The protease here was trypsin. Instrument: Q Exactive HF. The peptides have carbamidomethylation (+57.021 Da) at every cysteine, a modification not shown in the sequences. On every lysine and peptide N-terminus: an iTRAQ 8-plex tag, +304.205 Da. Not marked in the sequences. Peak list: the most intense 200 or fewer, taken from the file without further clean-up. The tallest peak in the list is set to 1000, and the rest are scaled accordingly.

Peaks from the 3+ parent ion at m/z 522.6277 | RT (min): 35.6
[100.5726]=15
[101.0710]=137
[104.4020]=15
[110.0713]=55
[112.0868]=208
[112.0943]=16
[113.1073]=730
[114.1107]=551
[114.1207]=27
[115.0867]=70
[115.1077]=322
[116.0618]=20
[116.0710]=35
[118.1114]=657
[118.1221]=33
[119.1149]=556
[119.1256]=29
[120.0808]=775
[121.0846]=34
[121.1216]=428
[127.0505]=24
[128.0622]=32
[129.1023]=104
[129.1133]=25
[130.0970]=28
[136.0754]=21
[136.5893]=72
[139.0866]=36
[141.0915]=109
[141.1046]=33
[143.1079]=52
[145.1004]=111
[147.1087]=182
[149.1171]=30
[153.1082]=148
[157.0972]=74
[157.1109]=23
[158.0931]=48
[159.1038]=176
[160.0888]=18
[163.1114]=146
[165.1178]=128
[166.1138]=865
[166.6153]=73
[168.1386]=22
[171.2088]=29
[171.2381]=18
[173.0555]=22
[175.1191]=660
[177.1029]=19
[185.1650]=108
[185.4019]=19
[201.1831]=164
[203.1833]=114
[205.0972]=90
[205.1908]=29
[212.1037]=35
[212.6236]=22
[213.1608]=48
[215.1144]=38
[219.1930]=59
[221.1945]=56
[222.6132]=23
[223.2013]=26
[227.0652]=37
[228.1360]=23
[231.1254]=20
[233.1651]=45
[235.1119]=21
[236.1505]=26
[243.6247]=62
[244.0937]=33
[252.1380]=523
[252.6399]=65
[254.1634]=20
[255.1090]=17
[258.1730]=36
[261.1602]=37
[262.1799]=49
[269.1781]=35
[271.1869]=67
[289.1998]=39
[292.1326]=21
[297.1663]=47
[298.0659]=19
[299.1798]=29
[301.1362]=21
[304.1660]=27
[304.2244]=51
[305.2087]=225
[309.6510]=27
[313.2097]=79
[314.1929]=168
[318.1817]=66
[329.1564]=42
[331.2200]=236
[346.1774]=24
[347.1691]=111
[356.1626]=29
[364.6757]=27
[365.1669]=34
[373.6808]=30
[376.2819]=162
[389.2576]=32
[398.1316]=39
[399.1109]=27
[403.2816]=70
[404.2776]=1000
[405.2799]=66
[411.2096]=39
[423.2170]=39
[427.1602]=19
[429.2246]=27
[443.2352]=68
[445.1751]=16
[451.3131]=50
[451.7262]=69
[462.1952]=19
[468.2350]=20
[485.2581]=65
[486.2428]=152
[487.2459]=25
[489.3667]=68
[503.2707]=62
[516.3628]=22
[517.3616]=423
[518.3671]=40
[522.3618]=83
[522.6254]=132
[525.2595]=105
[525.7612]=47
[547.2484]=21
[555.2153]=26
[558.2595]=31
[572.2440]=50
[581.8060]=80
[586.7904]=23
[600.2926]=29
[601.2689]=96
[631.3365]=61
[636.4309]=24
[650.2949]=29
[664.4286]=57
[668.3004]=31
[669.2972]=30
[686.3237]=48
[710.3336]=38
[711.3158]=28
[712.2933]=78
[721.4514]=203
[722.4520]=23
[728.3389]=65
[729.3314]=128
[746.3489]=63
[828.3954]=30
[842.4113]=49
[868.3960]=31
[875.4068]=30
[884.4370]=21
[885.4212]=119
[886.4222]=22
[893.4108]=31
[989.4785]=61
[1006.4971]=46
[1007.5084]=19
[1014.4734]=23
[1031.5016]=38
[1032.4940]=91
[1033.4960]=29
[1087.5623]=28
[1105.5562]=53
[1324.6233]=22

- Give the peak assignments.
  y1 +R: 175.12
y2 +R: 331.22
y2(2+): 166.11
y4 +GD: 503.27
y4(2+): 252.14
y5(2+) +D: 309.65
y6 +Q: 746.35
y6(2+): 373.68
y7(2+) +V: 423.22
y8(2+) +G: 451.73
y9(2+) +F: 525.26
y10(2+) +I: 581.81
b1 +V: 404.28
b2 +I: 517.36
b3 +F: 664.43
b4 +G: 721.45
y1-NH3: 158.09
y2-H2O: 313.21
y2-NH3: 314.19
y3-NH3: 429.22
y3-NH3(2+): 215.11
y4-H2O: 485.26
y4-NH3: 486.24
y4-NH3(2+): 243.62
y5-H2O: 600.29
y5-NH3: 601.27
y5-NH3(2+): 301.14
y6-H2O: 728.34
y6-NH3: 729.33
y6-H2O(2+): 364.68
y6-NH3(2+): 365.17
y7-NH3: 828.40
y8-H2O: 884.44
y8-NH3: 885.42
y9-H2O: 1031.50
y9-NH3: 1032.49
a1: 376.28
a2: 489.37
a3: 636.43
p(3+): 522.63
internal GV-CO: 129.10
internal GV: 157.10
internal DG: 173.06
internal FG-CO: 177.10
internal FG: 205.10
internal VQ: 228.14
internal IF-CO: 233.17
internal QD: 244.09
internal IF: 261.16
internal FGV: 304.17
internal IFG: 318.18
internal GDR: 329.16
Imm-Q: 101.07
Imm-R-NH3: 112.09
Imm-R: 129.11
reporter ion: 113.11
reporter ion: 114.11
reporter ion: 114.12
reporter ion: 115.11
reporter ion: 118.11
reporter ion: 118.12
reporter ion: 119.11
reporter ion: 121.12
y2(2+) M+1: 166.62
y4(2+) M+1: 252.64
b1 M+1: 405.28
y4-NH3 M+1: 487.25
b2 M+1: 518.37
y9(2+) M+1: 525.76
b4 M+1: 722.45
y8-NH3 M+1: 886.42
y9-NH3 M+1: 1033.50

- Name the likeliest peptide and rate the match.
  {"VIFGVQDGDRR": "99%"}